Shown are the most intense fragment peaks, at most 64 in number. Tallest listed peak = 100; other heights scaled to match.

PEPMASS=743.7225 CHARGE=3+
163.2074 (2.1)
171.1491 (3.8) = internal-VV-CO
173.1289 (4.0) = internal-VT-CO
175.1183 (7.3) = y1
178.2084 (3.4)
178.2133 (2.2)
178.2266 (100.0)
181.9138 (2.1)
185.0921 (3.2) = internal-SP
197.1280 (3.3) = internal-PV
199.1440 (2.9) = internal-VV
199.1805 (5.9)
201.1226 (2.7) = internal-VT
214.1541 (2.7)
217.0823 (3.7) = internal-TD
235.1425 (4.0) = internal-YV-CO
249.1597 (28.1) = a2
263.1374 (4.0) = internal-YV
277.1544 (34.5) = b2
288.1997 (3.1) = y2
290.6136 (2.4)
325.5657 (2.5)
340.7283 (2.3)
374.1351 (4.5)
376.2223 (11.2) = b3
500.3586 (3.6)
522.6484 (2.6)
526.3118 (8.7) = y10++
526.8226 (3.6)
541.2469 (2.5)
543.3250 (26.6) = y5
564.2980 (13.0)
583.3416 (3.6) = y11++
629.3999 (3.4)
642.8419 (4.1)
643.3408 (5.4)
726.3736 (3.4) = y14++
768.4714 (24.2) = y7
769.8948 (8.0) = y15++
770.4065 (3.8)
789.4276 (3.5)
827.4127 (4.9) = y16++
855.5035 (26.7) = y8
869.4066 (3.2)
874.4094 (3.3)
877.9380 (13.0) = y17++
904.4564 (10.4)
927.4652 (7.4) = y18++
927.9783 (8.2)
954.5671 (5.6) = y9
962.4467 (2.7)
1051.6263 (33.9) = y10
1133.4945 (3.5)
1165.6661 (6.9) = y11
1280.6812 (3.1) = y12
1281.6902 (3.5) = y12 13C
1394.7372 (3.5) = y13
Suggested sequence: IYVVTDSGNDNPVSPKPGTLR, probability 99%
Monoisotopic mass: 2228.1437 Da
Precursor mass error: +0.9 ppm
Intensity explained: 59%
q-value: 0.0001
Neutral mass: 2228.146 Da
Order taken from the database: I1-Y2, P15-K16, P17-T19

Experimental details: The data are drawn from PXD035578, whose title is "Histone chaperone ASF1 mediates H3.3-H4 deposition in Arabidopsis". The sample is from Arabidopsis thaliana. The study asks whether the Arabidopsis histone chaperone ASF1 works with the HIRA (H3.3) or CAF-1 (H3.1) deposition pathway. Immunoprecipitation-mass spectrometry of tagged ASF1A and ASF1B from inflorescences identified interacting proteins, alongside genetic, chromatin and transcriptomic analyses of asf1 mutants. Experimental condition: strain: Col-0; method: IP-MS, 140 min gradient, Orbitrap. The proteins were cleaved with trypsin. Fragmentation was carried out by HCD.